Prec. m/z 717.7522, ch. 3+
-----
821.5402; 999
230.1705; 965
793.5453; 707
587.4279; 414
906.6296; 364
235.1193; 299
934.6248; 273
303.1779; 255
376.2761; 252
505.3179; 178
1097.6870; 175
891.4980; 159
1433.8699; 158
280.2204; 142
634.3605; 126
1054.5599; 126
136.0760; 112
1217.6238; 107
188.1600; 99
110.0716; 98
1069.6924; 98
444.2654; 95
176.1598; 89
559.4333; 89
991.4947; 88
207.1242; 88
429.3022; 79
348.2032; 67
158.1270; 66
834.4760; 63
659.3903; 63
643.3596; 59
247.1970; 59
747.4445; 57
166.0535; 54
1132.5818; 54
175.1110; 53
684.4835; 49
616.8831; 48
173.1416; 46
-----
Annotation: y1 at 376.2761, y2 at 505.3179, y3 at 634.3605, y4 at 747.4445, y5 at 834.4760, y6 at 891.4980, y7 at 1054.5599, y8 at 1217.6238, b1 at 587.4279, b2 at 684.4835, b3 at 821.5402, b4 at 934.6248, b5 at 1097.6870, b7 2+ at 659.3903, a1 at 559.4333, a3 at 793.5453, a4 at 906.6296, a5 at 1069.6924, internal PH-CO at 207.1242, internal PH at 235.1193, internal PHI at 348.2032, immonium H at 110.0716, immonium Y at 136.0760, intact tag at 230.1705
Interpretation: (tmt)-K(tmt)PHIYYGSLEEK(tmt) (0.99)
Modified residues: a TMT 6/10/11-plex tag on the N-terminus, a TMT 6/10/11-plex tag on K1 and a TMT 6/10/11-plex tag on K12
Chemical formula: C92[13C]12H162N19[15N]3O26
Error: +0.2 ppm
Neutral mass: 2150.235 Da

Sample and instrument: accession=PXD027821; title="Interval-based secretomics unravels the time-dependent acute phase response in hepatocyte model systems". The sample is from Homo sapiens. The peptides result from digestion with trypsin. Mass spectrometer used: Q Exactive.